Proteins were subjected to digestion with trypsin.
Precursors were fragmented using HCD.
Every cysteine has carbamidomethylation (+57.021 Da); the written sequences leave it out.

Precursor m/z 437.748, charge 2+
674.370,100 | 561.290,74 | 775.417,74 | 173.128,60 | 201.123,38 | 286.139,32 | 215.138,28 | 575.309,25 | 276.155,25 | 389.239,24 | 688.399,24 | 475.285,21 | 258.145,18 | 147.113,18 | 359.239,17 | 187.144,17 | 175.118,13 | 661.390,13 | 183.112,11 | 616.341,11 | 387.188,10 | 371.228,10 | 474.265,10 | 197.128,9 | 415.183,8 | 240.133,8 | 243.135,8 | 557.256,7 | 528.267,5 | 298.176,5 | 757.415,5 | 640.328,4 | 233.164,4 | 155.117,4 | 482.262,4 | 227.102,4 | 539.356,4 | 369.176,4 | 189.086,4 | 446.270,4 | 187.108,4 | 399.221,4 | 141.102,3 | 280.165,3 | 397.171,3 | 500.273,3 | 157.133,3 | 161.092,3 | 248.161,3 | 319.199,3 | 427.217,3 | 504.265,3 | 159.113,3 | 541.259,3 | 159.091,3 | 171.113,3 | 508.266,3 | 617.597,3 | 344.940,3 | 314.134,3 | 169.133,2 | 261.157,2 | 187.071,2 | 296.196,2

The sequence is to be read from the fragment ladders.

Precursor m/z = 437.748, charge = 2+, neutral mass = 873.481 Da.

y series | from C-terminus | start H2O + H+ (19.018):
y1 147.113: +128.095 = K
y2 276.155: +129.042 = E
y3 389.239: +113.084 = L/I
y4 504.265: +115.026 = D
y5 561.290: +57.025 = G
y6 674.370: +113.080 = L/I
y7 775.417: +101.047 = T
What is left from the last y ion to MH+: 99.07 = V

Reading from the N-terminal end, the b series starts at a proton (1.007):
b2 201.123: +200.116 = a gap consistent with L/I + S, or T + V
b4 371.228: +170.105 = a gap consistent with A + V, or G + L/I

We match the spectrum to VTLGDLEK, calculated mass 873.481 Da. These steps cannot tell L from I.

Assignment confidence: very high
Interpreted peaks:
147.113: y1
171.113: int LG
173.128: a2
183.112: b2-H2O
187.144: int TL-CO
197.128: int TL-H2O
201.123: b2
215.138: int TL
243.135: int LE
258.145: y2-H2O
276.155: y2
286.139: int LGD
296.196: b3-H2O
371.228: b4
387.188: int TLGD
389.239: y3
399.221: int LGDL
415.183: int GDLE
504.265: y4
561.290: y5
674.370: y6
775.417: y7
Probably co-isolated: TSLTDALR [z=2] - y1 175.118, b2 189.086, y3 359.239, y4 474.265, y5 575.309, y6 688.399